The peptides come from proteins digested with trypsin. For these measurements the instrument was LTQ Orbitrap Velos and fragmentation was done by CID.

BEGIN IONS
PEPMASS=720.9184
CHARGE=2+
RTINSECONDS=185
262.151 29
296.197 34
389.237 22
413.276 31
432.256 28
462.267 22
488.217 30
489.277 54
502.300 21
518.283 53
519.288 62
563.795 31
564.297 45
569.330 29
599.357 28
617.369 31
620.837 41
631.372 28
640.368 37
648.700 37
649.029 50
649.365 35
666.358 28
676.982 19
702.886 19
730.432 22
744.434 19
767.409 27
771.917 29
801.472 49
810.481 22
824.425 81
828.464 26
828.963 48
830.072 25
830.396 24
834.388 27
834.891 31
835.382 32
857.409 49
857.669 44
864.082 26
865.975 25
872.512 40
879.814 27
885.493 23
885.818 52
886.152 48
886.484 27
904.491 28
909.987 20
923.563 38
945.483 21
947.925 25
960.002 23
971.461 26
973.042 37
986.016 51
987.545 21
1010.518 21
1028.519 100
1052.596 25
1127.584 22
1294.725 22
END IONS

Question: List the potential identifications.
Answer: GIDLAVAAVIEELK
Estimated confidence: confident, 99%

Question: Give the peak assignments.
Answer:
mz,ion
389.237,y3
518.283,y4
569.330,b6
631.372,y5
640.368,b7
730.432,y6
801.472,y7
810.481,b9
872.512,y8
923.563,b10
1052.596,b11
1294.725,b13

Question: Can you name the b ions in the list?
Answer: b6, b7, b9, b10, b11 and b13.